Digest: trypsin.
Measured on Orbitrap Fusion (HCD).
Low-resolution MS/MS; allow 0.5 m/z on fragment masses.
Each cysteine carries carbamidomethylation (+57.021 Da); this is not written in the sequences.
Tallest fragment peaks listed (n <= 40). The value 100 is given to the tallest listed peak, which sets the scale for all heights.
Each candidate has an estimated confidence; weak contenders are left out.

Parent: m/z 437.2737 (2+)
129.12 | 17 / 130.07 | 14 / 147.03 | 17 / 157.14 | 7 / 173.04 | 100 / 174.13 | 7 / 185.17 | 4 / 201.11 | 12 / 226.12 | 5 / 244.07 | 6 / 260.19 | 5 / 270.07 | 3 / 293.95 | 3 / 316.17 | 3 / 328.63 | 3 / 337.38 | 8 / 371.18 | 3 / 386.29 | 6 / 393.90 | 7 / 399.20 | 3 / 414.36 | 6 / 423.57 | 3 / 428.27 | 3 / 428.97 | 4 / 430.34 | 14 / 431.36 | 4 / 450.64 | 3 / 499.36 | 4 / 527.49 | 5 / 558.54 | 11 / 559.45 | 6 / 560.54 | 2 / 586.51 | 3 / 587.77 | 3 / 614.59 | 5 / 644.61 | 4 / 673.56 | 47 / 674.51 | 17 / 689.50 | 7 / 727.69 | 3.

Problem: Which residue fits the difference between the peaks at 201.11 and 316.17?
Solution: A residue mass of 115.03, that of aspartate (D), matches the observed gap of 115.06.

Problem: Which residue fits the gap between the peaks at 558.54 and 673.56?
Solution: Gap 115.02: aspartate (D), residue mass 115.03.

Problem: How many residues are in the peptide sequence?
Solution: Peptide length = 8 residues.

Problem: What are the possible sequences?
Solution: SIDKGLLK
P(correct): 0.99

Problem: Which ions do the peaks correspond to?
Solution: 173.04 -> a2, 673.56 -> y6, 147.03 -> y1, 674.51 -> y6 iso1, 129.12 -> y1-H2O, 430.34 -> y4, 201.11 -> b2, 558.54 -> y5, 337.38 -> y6++, 614.59 -> b6, 260.19 -> y2, 431.36 -> y4 iso1, 316.17 -> b3

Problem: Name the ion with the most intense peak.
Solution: At m/z 173.04: a2, corresponding to the first 2 residues (SI), charge 1+, minus CO.

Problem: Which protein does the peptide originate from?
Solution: Glutamate synthase [NADPH] large chain (gltB, A0AAX3WCW4), residues 754 to 761 (shared; other genes: 1).